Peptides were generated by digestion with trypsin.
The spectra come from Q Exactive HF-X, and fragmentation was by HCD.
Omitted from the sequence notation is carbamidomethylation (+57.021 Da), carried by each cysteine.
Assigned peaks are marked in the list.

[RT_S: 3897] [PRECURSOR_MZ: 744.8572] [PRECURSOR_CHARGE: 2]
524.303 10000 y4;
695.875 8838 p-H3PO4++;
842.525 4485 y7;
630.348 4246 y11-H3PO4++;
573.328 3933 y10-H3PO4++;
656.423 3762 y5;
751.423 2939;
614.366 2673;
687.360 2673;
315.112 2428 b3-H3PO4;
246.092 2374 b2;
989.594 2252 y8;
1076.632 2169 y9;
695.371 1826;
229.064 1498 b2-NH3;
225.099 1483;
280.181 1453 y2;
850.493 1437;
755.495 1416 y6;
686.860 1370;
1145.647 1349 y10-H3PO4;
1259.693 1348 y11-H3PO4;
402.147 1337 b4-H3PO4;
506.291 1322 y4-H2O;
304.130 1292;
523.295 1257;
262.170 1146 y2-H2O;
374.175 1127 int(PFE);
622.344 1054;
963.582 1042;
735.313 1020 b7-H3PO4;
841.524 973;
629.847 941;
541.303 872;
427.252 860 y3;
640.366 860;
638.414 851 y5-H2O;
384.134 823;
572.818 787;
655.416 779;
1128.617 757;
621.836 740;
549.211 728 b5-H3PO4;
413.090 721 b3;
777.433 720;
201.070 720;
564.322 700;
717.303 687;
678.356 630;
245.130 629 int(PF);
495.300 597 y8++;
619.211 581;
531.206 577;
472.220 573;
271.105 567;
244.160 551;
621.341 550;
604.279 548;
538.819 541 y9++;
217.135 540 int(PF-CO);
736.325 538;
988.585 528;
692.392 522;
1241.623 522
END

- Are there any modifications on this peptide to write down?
  Yes. Modification list: phosphorylation on S3, a SILAC label on K8 and a SILAC label on K12.

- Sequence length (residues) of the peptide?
  Peptide length = 12 residues.

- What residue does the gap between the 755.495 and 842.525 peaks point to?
  Spacing 87.030 -> serine (S), residue mass 87.032.

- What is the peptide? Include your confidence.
  MNS[+79.9663]SFSVK[+4.0251]PFEK[+4.0251] - 99%